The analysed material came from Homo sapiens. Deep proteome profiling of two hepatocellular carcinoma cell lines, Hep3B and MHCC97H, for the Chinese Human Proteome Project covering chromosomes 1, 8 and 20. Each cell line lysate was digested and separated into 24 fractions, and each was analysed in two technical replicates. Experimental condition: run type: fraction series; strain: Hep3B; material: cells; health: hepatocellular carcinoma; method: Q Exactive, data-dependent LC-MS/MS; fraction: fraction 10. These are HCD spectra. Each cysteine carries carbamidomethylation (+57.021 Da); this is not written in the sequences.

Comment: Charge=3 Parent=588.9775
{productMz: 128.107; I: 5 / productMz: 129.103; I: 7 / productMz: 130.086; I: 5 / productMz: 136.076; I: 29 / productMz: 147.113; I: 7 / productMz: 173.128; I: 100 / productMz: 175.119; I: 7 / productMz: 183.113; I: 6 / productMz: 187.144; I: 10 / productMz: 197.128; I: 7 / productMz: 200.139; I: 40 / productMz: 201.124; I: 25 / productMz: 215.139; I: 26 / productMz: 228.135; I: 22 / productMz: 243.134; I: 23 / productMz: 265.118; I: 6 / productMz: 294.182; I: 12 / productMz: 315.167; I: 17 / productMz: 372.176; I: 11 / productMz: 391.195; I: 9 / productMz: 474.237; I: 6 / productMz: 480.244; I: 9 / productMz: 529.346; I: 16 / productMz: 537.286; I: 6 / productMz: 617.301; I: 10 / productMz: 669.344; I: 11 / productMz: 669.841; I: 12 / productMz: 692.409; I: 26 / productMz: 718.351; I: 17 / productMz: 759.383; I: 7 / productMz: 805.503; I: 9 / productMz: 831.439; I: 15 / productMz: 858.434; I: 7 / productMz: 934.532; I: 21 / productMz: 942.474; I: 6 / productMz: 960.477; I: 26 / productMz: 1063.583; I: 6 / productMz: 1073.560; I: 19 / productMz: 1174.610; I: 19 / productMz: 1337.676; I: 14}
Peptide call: SINLYTIELTHGEFK
Probability: 99%
Molecular formula: C81H125N19O25
Monoisotopic mass: 1763.9094 Da
Share of listed intensity explained: 81%
Bond coverage: 12 of 14
Source protein: Phospholipase D1 (PLD1, Q13393)
Location: 99-113
Species: Homo sapiens
Measured neutral mass: 1763.911 Da
Assigned peaks: 147.113 = y1, 294.182 = y2, 480.244 = y4, 617.301 = y5, 718.351 = y6, 831.439 = y7, 960.477 = y8, 1073.560 = y9, 537.286 = y9^2, 1174.610 = y10, 1337.676 = y11, 669.344 = y11^2, 201.124 = b2, 315.167 = b3, 129.103 = y1-H2O, 130.086 = y1-NH3, 942.474 = y8-H2O, 183.113 = b2-H2O, 173.128 = a2, 187.144 = internal-TI-CO, 197.128 = internal-TI-H2O, 200.139 = internal-IN-CO, 215.139 = internal-TI, 228.135 = internal-IN, 243.134 = internal-IE, 265.118 = internal-YT, 391.195 = internal-NLY, 136.076 = Y immonium, 669.841 = y11^2+i